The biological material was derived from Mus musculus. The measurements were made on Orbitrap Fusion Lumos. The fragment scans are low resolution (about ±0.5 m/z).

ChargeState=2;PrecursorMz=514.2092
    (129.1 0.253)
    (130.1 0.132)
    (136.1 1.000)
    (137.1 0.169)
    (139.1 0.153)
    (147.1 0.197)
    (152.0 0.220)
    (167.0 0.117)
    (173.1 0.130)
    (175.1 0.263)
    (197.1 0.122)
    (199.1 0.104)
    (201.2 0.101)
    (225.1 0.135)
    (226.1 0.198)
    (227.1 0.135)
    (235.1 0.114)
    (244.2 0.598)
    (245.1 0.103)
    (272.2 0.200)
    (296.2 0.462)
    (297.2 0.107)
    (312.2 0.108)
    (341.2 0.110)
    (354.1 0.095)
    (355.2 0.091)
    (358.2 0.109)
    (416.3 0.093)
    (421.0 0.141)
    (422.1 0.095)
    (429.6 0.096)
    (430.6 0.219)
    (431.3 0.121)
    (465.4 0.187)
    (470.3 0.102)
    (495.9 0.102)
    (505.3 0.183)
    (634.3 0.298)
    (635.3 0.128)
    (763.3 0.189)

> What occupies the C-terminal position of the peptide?
K (lysine).

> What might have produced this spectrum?
  S[Phospho]PEEFNPK (confidence 99%)

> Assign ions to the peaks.
129.1	y1-H2O
147.1	y1
167.0	b2-H3PO4
226.1	y2-H2O
244.2	y2
296.2	b3-H3PO4
341.2	y3-NH3
358.2	y3
465.4	precursor-H3PO4++
505.3	y4
634.3	y5
635.3	y5 13C
763.3	y6

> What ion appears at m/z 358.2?
The identity of the m/z 358.2 peak is y3: the last 3 residues (NPK), charge 1+.

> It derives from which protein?
TBC1 domain family member 9 (Tbc1d9, Q3UYK3), residues 471 to 478.

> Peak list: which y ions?
y1, y2, y3, y4, y5 and y6.